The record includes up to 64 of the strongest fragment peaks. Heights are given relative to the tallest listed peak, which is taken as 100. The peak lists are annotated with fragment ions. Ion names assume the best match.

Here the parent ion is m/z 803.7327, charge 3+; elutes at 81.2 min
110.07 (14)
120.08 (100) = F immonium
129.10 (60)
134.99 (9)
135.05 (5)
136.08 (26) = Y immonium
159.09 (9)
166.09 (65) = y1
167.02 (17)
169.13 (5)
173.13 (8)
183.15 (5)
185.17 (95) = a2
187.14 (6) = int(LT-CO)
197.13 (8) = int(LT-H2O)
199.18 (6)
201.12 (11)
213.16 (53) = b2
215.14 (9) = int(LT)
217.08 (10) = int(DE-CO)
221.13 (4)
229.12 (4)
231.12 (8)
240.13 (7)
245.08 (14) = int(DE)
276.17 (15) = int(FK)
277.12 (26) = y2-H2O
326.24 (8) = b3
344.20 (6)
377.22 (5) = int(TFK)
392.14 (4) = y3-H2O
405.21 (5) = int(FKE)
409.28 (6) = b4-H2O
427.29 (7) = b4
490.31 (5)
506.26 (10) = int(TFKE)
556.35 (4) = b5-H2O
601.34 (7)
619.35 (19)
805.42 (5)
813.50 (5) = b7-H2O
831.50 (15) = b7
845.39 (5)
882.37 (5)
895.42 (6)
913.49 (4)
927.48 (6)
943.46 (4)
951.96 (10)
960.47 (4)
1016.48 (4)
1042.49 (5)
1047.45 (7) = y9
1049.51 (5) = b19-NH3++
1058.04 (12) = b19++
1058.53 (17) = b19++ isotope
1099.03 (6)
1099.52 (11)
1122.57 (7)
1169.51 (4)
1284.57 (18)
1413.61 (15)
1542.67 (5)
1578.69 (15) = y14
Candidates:
1. VILTFKEPFGTEGRGGYFDEF (prob. 90%)
PTMs: none; Error: +3.1 ppm; Intensity explained: 62%; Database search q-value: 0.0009; Protein match: Glucose-6-phosphate 1-dehydrogenase (G6PD, P11413); Taxon: Homo sapiens; Order taken from the database: V1-I2, F5-E7, P8-E12, G13-D19

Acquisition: Species listed for the study: Escherichia coli and Homo sapiens. Sample preparation did not include digestion with a protease. Fragmentation: HCD; instrument: Orbitrap Exploris 480.